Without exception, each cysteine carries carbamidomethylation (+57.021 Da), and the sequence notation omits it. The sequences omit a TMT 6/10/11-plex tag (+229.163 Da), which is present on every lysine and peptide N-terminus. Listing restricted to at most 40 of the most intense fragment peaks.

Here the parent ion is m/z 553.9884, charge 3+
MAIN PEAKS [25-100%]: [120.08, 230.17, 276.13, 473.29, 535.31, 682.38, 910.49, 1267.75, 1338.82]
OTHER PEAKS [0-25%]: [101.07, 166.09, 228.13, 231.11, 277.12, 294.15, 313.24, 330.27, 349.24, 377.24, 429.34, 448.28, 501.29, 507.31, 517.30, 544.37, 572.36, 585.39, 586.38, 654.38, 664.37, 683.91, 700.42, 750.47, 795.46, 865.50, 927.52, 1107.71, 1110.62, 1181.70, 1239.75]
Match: FASFIDKVQF (confidence 0.99)
Mods: only the fixed ones
Chemical formula: C75[13C]8H124N14[15N]2O19
Monoisotopic mass: 1658.9438 Da
Error: -0.2 ppm
Matched intensity: 88%
Backbone bonds with an ion: 9 of 9
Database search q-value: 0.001
Source protein: Keratin, type II cytoskeletal 4 (KRT4, P19013)
Position in protein: 148-157
Protein's organism: Homo sapiens
Fragment matches:
166.09 → y1
294.15 → y2
750.47 → y4
865.50 → y5
377.24 → b1
448.28 → b2
535.31 → b3
682.38 → b4
795.46 → b5
910.49 → b6
1267.75 → b7
683.91 → b8^2+
276.13 → y2-H2O
277.12 → y2-NH3
517.30 → b3-H2O
664.37 → b4-H2O
349.24 → a1
507.31 → a3
654.38 → a4
1239.75 → a7
228.13 → internal VQ
473.29 → internal DK
572.36 → internal DKV
585.39 → internal KVQ
586.38 → internal IDK
700.42 → internal DKVQ
101.07 → Q immonium
120.08 → F immonium
230.17 → whole tag

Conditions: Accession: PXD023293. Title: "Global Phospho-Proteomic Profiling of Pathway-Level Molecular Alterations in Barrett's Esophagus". The sample analysed here came from Homo sapiens. Cleaved with trypsin. These spectra were measured on Q Exactive HF-X. Note that fragments of known charge are reported as if singly charged.